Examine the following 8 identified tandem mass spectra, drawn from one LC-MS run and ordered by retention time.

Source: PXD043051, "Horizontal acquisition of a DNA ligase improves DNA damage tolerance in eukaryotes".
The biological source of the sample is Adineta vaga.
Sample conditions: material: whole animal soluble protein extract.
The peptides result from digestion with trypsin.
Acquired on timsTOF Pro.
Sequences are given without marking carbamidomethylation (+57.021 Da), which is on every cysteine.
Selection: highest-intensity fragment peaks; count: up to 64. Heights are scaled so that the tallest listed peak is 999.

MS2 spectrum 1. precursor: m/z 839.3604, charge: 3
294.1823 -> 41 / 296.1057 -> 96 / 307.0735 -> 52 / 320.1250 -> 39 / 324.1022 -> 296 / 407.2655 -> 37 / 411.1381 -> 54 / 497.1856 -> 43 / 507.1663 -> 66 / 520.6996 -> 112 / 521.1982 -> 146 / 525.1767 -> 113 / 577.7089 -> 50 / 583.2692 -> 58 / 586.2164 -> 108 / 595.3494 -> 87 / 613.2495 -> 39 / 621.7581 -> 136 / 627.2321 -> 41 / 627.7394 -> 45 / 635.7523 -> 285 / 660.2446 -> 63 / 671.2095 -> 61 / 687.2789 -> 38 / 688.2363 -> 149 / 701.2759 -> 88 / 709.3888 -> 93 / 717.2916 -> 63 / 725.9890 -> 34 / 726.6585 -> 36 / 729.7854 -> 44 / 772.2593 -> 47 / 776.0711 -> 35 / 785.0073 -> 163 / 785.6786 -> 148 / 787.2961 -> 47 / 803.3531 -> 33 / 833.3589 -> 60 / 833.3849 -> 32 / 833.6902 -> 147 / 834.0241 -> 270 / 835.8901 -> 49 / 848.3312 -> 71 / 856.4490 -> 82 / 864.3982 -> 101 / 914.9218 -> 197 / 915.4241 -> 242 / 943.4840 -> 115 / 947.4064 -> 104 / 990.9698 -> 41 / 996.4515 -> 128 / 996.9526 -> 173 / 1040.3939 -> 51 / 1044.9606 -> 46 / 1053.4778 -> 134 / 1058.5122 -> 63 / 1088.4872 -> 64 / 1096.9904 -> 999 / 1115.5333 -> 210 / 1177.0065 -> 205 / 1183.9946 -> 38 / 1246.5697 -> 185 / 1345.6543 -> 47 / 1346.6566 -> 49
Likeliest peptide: YCSNYTGGHMVMGDSFNTSLFK
Estimated probability: 99%
Error: -0.5 ppm
Explained intensity: 85%
Bonds covered: 18 of 21
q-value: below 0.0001
Residues the ladder does not order: G8-H9, T18-S19, F21-K22
Peak labels: y2 = 294.1823; a2 = 296.1057; b2 = 324.1022; y3 = 407.2655; b3 = 411.1381; b4-H2O = 507.1663; b9²⁺ = 520.6996; b9²⁺+i = 521.1982; b4 = 525.1767; b10-NH3²⁺ = 577.7089; b10²⁺ = 586.2164; y5 = 595.3494; b11-NH3²⁺ = 627.2321; b11-NH3²⁺+i = 627.7394; b11²⁺ = 635.7523; a5 = 660.2446; b5-NH3 = 671.2095; b5 = 688.2363; b12²⁺ = 701.2759; y6 = 709.3888; b13²⁺ = 729.7854; b6-NH3 = 772.2593; y21³⁺ = 785.0073; b14²⁺ = 787.2961; parent-H2O³⁺ = 833.3589; parent-NH3³⁺ = 833.6902; parent-NH3³⁺+i = 834.0241; y15²⁺ = 835.8901; y7 = 856.4490; y16²⁺ = 864.3982; y17²⁺ = 914.9218; y17²⁺+i = 915.4241; y8 = 943.4840; y18²⁺ = 996.4515; y18²⁺+i = 996.9526; b9 = 1040.3939; y19-NH3²⁺ = 1044.9606; y19²⁺ = 1053.4778; y9 = 1058.5122; y20-NH3²⁺ = 1088.4872; y20²⁺ = 1096.9904; y10 = 1115.5333; y21²⁺ = 1177.0065; y11 = 1246.5697; y12 = 1345.6543; y12+i = 1346.6566

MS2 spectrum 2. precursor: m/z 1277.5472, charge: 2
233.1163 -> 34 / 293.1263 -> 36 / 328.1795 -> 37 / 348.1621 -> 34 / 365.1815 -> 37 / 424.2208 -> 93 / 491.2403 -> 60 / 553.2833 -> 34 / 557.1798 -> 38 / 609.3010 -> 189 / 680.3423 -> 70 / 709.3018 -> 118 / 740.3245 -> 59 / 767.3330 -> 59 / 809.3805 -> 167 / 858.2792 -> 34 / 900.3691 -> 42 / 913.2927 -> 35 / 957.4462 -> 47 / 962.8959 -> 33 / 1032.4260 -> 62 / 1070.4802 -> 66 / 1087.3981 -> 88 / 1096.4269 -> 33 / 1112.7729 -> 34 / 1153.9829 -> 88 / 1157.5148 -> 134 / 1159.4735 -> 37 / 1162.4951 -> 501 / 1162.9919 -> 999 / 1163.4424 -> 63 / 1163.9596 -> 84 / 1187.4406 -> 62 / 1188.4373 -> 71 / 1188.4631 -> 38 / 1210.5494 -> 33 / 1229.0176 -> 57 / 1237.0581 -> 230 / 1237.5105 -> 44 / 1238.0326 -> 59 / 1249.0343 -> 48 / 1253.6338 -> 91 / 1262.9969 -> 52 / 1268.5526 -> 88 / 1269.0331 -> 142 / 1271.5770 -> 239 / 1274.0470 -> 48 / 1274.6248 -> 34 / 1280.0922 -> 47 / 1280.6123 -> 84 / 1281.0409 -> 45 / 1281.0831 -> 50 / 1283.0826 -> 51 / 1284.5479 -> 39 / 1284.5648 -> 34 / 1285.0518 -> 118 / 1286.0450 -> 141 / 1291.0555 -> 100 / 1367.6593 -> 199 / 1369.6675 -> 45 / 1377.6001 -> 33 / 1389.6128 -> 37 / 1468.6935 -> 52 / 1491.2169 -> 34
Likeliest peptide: VMPYSMGCCTPLSNFEAGQNYK
Estimated probability: 99%
Error: +0.1 ppm
Explained intensity: 54%
Bonds covered: 11 of 21
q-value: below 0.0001
Residues the ladder does not order: V1-M2, P3-Y4, S5-M6, G7-C9, P11-L12, N14-F15, G18-Q19, N20-K22
Peak labels: y3 = 424.2208; b4 = 491.2403; y5 = 609.3010; y6 = 680.3423; b6 = 709.3018; y7 = 809.3805; y18²⁺ = 1032.4260; y9 = 1070.4802; y20-NH3²⁺ = 1153.9829; y10 = 1157.5148; y20²⁺ = 1162.4951; y20²⁺+i = 1162.9919; b10 = 1187.4406; b10+i = 1188.4373; parent-H2O²⁺ = 1268.5526; parent-NH3²⁺ = 1269.0331; y12 = 1367.6593; y13 = 1468.6935

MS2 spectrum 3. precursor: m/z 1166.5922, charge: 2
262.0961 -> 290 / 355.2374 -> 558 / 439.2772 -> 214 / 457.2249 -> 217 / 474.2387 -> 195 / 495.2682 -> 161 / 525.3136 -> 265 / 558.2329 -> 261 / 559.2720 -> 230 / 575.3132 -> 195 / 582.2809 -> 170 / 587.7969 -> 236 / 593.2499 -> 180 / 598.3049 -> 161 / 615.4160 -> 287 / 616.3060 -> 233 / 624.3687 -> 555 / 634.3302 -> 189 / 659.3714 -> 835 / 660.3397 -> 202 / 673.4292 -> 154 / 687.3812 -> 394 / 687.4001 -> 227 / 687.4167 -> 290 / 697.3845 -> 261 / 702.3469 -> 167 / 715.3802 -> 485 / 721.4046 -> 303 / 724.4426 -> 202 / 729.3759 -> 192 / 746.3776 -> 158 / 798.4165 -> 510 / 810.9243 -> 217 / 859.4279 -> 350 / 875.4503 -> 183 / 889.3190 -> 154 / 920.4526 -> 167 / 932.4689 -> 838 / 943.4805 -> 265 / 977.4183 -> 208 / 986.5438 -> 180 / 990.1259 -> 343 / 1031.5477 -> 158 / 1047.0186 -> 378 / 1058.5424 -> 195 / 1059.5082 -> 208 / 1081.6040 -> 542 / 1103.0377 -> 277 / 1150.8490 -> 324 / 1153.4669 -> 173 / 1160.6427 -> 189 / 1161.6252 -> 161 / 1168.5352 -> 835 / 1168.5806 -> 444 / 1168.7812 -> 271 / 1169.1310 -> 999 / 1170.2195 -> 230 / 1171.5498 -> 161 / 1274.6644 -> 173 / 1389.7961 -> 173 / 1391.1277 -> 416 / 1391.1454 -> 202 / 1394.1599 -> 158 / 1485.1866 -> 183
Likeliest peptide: LQITCVVEDDKVGTDLLEER
Estimated probability: 90%
Error: +3.0 ppm
Explained intensity: 23%
Bonds covered: 9 of 19
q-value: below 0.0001
Residues the ladder does not order: L1-I3, T4-C5, V7-E8, D10-K11, T14-D15, L16-R20
Peak labels: b3 = 355.2374; int ITCV = 474.2387; b5-H2O = 598.3049; b5 = 616.3060; y5 = 659.3714; b6 = 715.3802; b13²⁺ = 729.3759; y7 = 875.4503; y8 = 932.4689; b8 = 943.4805; y9 = 1031.5477; y11 = 1274.6644

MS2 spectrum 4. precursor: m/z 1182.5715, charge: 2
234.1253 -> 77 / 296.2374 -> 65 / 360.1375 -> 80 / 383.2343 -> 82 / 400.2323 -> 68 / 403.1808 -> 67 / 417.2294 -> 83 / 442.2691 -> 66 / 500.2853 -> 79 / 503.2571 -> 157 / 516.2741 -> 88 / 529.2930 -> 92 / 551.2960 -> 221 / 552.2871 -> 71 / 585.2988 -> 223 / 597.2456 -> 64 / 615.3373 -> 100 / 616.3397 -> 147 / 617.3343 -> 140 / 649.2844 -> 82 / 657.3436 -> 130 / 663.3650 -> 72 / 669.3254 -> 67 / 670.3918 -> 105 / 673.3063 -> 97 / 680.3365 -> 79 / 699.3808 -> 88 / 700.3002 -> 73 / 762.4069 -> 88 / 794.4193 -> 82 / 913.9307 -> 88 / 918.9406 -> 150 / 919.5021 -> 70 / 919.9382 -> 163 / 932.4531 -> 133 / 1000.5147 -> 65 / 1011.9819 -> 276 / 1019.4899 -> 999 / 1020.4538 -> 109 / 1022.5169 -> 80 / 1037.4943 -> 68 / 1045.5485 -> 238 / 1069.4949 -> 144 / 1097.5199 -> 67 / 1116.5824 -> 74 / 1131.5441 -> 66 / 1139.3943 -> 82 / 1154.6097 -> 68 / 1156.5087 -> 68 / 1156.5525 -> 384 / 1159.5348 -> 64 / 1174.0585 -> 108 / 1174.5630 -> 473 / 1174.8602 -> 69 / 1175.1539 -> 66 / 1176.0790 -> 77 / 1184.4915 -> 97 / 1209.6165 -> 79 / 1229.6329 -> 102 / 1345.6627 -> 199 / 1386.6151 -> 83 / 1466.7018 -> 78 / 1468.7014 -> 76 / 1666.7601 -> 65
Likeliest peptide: LIDWGLAEFYHPNQEYNVR
Estimated probability: 99%
Error: -2.1 ppm
Explained intensity: 40%
Bonds covered: 11 of 18
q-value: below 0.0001
Residues the ladder does not order: A7-E8, P12-Q14, Y16-R19
Peak labels: y4 = 551.2960; b5 = 585.2988; y5 = 680.3365; y15²⁺ = 918.9406; y16²⁺ = 1011.9819; y8 = 1019.4899; b9 = 1045.5485; y17²⁺ = 1069.4949; y9 = 1156.5525; parent-NH3²⁺ = 1174.0585; b11 = 1345.6627; y11 = 1466.7018; y13 = 1666.7601

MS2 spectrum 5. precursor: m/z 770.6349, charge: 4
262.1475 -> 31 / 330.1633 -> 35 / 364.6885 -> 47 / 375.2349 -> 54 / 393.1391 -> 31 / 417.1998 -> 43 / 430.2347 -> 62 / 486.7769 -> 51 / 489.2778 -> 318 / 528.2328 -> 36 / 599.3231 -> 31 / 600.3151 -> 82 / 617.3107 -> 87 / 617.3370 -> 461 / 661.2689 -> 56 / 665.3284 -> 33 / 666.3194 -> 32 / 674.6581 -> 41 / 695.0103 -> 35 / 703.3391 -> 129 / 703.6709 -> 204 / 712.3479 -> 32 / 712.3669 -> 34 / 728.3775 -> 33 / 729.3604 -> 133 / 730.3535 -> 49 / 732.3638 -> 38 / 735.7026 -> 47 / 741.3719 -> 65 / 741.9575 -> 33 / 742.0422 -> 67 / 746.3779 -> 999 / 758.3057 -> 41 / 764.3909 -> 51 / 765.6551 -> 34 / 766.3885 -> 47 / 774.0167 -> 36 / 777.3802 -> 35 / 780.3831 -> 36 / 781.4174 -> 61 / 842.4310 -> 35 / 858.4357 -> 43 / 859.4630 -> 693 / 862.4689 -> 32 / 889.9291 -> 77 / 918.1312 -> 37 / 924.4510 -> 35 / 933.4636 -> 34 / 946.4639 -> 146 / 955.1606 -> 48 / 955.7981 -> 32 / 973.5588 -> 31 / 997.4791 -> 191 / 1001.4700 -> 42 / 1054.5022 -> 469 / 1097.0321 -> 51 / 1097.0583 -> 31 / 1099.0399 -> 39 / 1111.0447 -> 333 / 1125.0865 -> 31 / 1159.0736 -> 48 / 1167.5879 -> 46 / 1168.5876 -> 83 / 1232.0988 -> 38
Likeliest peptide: TELSDDPVIHSHLGTLYDNLLEQNLSR
Estimated probability: 90%
Error: -5.0 ppm
Explained intensity: 75%
Bonds covered: 11 of 26
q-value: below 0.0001
Residues the ladder does not order: T1-D6, P7-H12, L13-L16, Y17-D18, S26-R27
Peak labels: y2 = 262.1475; int ELS = 330.1633; y6-H2O²⁺ = 364.6885; y3 = 375.2349; int YDN = 393.1391; y7²⁺ = 430.2347; y8²⁺ = 486.7769; y4 = 489.2778; b5-H2O = 528.2328; y5-H2O = 599.3231; y5-NH3 = 600.3151; y5 = 617.3370; b6 = 661.2689; b18³⁺ = 665.3284; b12²⁺ = 666.3194; b19³⁺ = 703.3391; b19³⁺+i = 703.6709; y6-H2O = 728.3775; y6-NH3 = 729.3604; y6 = 746.3779; parent-NH3⁴⁺ = 766.3885; y7-NH3 = 842.4310; b16²⁺ = 858.4357; y7 = 859.4630; b18²⁺ = 997.4791; b19²⁺ = 1054.5022; b20²⁺ = 1111.0447; b21-NH3²⁺ = 1159.0736; b21²⁺ = 1167.5879; b22²⁺ = 1232.0988

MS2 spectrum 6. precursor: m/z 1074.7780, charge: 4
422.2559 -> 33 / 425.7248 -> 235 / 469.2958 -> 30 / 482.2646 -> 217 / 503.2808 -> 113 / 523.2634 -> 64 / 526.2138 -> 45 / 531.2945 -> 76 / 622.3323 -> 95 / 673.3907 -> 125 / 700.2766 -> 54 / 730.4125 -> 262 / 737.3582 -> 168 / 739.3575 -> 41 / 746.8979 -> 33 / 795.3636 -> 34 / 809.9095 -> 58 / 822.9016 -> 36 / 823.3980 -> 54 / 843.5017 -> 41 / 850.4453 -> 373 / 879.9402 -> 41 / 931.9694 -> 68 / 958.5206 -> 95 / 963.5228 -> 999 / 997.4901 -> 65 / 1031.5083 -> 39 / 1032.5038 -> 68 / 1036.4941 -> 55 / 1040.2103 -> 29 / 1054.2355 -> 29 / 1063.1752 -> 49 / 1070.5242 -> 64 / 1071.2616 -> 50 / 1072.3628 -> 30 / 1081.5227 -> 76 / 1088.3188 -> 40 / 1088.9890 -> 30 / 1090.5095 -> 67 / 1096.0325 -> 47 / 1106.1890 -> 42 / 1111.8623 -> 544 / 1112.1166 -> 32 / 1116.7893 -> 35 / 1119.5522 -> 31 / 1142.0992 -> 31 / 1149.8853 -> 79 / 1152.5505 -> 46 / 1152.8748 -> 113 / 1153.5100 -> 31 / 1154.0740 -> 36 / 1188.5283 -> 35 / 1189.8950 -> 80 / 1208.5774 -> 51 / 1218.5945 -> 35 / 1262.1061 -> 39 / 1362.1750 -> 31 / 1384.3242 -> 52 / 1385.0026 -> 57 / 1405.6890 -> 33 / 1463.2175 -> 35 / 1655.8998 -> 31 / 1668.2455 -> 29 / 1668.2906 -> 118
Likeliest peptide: HSNALVDILPPESDSSISMLQADEKPDVDYADIGGLDLQK
Estimated probability: 90%
Error: +0.9 ppm
Explained intensity: 67%
Bonds covered: 14 of 39
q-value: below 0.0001
Residues the ladder does not order: H1-L5, P10-S18, L20-Q21, A22-K25, P26-A31, G35-L36, D37-K40
Peak labels: y8²⁺ = 422.2559; b8²⁺ = 425.7248; b9²⁺ = 482.2646; y4 = 503.2808; b5 = 523.2634; int PPESD = 526.2138; b6 = 622.3323; y6 = 673.3907; y7 = 730.4125; b7 = 737.3582; y15²⁺ = 809.9095; b16-H2O²⁺ = 822.9016; b16-NH3²⁺ = 823.3980; y8 = 843.5017; b8 = 850.4453; b17-NH3²⁺ = 879.9402; b18²⁺ = 931.9694; y9 = 958.5206; b9 = 963.5228; b19²⁺ = 997.4901; y19²⁺ = 1031.5083; parent-NH3⁴⁺ = 1070.5242; y31³⁺ = 1111.8623; b34³⁺ = 1208.5774

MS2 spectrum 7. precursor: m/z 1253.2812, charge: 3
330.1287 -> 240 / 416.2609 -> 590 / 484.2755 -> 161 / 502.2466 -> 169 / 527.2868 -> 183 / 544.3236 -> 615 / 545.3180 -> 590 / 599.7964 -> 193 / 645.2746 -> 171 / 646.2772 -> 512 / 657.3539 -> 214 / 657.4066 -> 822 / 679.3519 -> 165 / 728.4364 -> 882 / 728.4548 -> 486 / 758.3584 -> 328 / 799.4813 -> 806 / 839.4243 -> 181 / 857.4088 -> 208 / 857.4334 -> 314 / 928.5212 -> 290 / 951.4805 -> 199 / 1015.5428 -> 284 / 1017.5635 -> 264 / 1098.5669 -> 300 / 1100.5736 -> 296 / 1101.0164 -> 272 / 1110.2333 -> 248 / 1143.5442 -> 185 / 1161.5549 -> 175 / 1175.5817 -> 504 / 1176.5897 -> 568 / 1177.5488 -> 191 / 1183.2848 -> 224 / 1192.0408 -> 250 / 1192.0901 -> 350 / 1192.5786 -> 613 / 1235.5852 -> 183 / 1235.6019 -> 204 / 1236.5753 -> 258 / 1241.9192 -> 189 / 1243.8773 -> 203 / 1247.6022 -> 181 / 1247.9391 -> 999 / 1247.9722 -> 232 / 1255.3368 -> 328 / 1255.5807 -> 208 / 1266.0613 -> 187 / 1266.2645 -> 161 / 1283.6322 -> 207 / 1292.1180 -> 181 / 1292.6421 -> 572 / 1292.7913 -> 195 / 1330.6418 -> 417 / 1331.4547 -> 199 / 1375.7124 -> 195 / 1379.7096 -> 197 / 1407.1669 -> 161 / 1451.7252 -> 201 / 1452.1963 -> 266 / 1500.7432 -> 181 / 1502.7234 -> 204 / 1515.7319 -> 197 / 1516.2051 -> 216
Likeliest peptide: LSDDVDLVQIGNETHGYVGADLASLCSEAALQQIR
Estimated probability: 90%
Error: -1.3 ppm
Explained intensity: 50%
Bonds covered: 15 of 34
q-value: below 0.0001
Residues the ladder does not order: L1-D6, Q9-I10, G11-Y17, V18-A23, Q33-R35
Peak labels: int DDV = 330.1287; y3 = 416.2609; y4-NH3 = 527.2868; y4 = 544.3236; b6 = 645.2746; y5 = 657.4066; y12-H2O²⁺ = 679.3519; y6 = 728.4364; b7 = 758.3584; y7 = 799.4813; b8-H2O = 839.4243; b8 = 857.4334; y8 = 928.5212; y18²⁺ = 951.4805; y9 = 1015.5428; b10 = 1098.5669; y10 = 1175.5817; y10+i = 1176.5897; b23²⁺ = 1192.0901; b24²⁺ = 1235.5852; y23-NH3²⁺ = 1236.5753; parent-NH3³⁺ = 1247.6022; b25-NH3²⁺ = 1283.6322; b25²⁺ = 1292.1180; y25²⁺ = 1330.6418; y12 = 1375.7124; b27-NH3²⁺ = 1407.1669; y28²⁺ = 1500.7432; b29²⁺ = 1515.7319

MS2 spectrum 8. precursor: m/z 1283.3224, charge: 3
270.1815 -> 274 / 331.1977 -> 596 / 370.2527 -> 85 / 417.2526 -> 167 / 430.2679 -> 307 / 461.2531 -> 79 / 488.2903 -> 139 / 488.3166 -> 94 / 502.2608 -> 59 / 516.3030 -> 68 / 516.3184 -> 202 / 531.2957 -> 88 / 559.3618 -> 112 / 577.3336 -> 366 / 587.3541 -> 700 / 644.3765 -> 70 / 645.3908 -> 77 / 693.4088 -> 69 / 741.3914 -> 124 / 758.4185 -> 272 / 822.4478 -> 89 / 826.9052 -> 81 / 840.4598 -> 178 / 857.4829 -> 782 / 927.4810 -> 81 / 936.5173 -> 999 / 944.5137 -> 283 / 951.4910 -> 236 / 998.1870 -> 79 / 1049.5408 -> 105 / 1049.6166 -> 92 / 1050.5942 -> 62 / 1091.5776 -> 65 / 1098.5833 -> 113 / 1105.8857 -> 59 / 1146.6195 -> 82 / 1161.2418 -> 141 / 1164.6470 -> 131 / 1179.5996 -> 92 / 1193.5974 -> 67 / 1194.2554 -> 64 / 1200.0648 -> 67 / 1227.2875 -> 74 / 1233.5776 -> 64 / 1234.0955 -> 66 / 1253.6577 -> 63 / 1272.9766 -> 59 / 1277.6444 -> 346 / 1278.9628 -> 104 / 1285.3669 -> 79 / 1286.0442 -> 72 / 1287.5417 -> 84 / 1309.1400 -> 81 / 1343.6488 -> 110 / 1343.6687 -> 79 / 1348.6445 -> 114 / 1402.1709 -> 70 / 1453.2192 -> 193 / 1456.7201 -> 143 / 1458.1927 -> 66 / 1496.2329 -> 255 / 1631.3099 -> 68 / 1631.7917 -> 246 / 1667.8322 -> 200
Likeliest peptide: GLVVFAGNVSPIDIYSHMPVVCEEANIPYVFVPSK
Estimated probability: 90%
Error: +2.3 ppm
Explained intensity: 64%
Bonds covered: 12 of 34
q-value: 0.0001
Residues the ladder does not order: G1-V3, V4-F5, P11-V21, C22-I27, P28-V30, P33-K35
Peak labels: b3 = 270.1815; y3 = 331.1977; int VVFA = 417.2526; y4 = 430.2679; y9-H2O²⁺ = 516.3030; b5 = 516.3184; a6 = 559.3618; y5 = 577.3336; b6 = 587.3541; b7 = 644.3765; b8-NH3 = 741.3914; b8 = 758.4185; y7-NH3 = 822.4478; y14²⁺ = 826.9052; b9-NH3 = 840.4598; b9 = 857.4829; y8 = 936.5173; b10 = 944.5137; b21²⁺ = 1098.5833; y10-NH3 = 1146.6195; y32³⁺ = 1193.5974; parent-NH3³⁺ = 1277.6444; b27²⁺ = 1456.7201; y26²⁺ = 1496.2329; y29²⁺ = 1631.3099